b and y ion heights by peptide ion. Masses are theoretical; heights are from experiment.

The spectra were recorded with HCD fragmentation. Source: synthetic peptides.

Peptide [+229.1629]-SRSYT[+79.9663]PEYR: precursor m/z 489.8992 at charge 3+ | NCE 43
564.278/51 y4
560.335/5 b3
467.225/15 y3
362.203/12 b4^2+
338.182/100 y2
317.202/10 b1
282.642/11 y4^2+
280.671/23 b3^2+
237.155/39 b2^2+
175.119/83 y1

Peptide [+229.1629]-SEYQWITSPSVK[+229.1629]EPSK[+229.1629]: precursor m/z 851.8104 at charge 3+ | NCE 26
997.535/100 b13^2+
933.014/33 b12^2+
923.446/33 b5
909.032/33 y12^2+
815.993/33 y11^2+
759.451/67 y10^2+
737.367/33 b4
708.927/33 y9^2+
665.411/100 y8^2+
560.361/67 y3

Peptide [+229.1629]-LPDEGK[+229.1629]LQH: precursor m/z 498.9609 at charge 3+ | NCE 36
741.398/1 b5
684.377/3 b4
670.403/23 b8^2+
606.374/27 b7^2+
576.814/5 y8^2+
555.334/27 b3
549.832/62 b6^2+
470.774/4 y6^2+
406.253/2 y5^2+
397.219/2 y3
343.254/45 b1
284.135/3 y2
156.077/100 y1

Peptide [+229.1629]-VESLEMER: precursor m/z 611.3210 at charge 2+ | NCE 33
1047.523/42 b7
918.480/33 b6
893.403/38 y7
787.440/100 b5
764.361/27 y6
677.329/5 y5
658.397/33 b4
564.245/4 y4
545.313/23 b3
458.281/25 b2
435.202/38 y3
329.239/27 b1
304.162/4 y2
175.119/94 y1

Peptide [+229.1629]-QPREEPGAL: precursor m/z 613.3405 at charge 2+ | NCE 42
1094.579/3 b8
1023.542/6 b7
869.468/27 b5
868.452/48 y8
740.425/3 b4
611.383/2 b3
547.793/16 b8^2+
512.275/27 b7^2+
486.256/2 y5
483.764/8 b6^2+
455.282/3 b2
435.238/74 b5^2+
370.716/19 b4^2+
358.229/100 b1
357.213/50 y4
260.160/5 y3
203.139/12 y2
132.102/19 y1

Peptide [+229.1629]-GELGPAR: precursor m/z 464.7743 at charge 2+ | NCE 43
683.393/8 b5
642.357/6 y6
586.340/100 b4
529.318/27 b3
513.314/28 y5
416.234/60 b2
400.230/11 y4
343.209/5 y3
287.192/9 b1
175.119/91 y1

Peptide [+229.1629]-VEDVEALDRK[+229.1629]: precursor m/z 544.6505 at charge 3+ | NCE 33
1100.567/18 b8
985.540/3 b7
960.568/1 y6
872.456/21 b6
831.525/1 y5
801.419/44 b5
672.377/21 b4
652.356/25 y9^2+
628.838/7 b9^2+
587.835/12 y8^2+
573.308/62 b3
532.377/4 y2
530.322/100 y7^2+
458.281/7 b2
416.266/75 y5^2+
380.748/3 y4^2+
376.276/21 y1
329.239/7 b1
324.206/1 y3^2+
266.692/62 y2^2+

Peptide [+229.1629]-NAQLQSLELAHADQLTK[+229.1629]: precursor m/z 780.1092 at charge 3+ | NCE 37
1554.869/2 y12
1354.753/4 y10
1297.731/37 b10
1226.694/37 b9
1225.710/7 y9
1113.610/88 b8
1112.626/21 y8
1041.589/36 y7
984.568/27 b7
982.026/2 b16^2+
931.502/2 b15^2+
904.530/90 y6
898.509/1 y14^2+
874.960/10 b14^2+
871.484/62 b6
833.493/88 y5
810.931/20 b13^2+
784.451/69 b5
777.938/1 y12^2+
753.417/10 b12^2+
734.422/4 y11^2+
718.466/63 y4
717.899/15 b11^2+
677.880/2 y10^2+
656.393/66 b4
613.359/4 y9^2+
590.407/54 y3
556.817/9 y8^2+
543.309/99 b3
521.298/52 y7^2+
477.323/100 y2
415.250/29 b2
376.276/72 y1
344.213/27 b1

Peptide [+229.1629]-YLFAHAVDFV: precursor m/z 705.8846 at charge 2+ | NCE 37
932.519/2 b6
861.482/6 b5
724.423/100 b4
653.386/24 b3
573.811/36 b8^2+
516.297/5 b7^2+
506.318/11 b2
466.763/36 b6^2+
431.245/84 b5^2+
393.234/6 b1
265.155/5 y2

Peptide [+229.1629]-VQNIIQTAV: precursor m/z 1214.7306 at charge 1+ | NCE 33
1097.652/12 b8
1026.615/22 b7
925.567/48 b6
797.508/70 b5
684.424/100 b4
571.340/78 b3
457.297/29 b2
418.230/2 y4
329.239/26 b1

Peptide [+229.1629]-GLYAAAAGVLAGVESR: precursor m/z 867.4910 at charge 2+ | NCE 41
1559.863/8 b15
1472.831/2 b14
1447.790/8 y15
1334.706/34 y14
1244.720/5 b12
1187.699/7 b11
1171.643/41 y13
1116.661/11 b10
1100.606/40 y12
1029.569/35 y11
1003.577/36 b9
958.532/29 y10
904.509/90 b8
887.495/27 y9
847.488/33 b7
830.473/7 y8
776.450/54 b6
731.405/17 y7
705.413/80 b5
634.376/83 b4
618.321/20 y6
563.339/93 b3
547.283/19 y5
490.262/8 y4
400.276/100 b2
391.194/8 y3
287.192/98 b1
262.151/88 y2
175.119/55 y1

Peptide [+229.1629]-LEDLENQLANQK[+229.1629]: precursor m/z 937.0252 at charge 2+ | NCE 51
1071.552/1 b7
943.493/5 b6
829.450/9 b5
700.408/12 b4
689.414/2 y4
618.377/3 y3
587.324/100 b3
504.334/4 y2
472.297/28 b2
376.276/14 y1
343.254/35 b1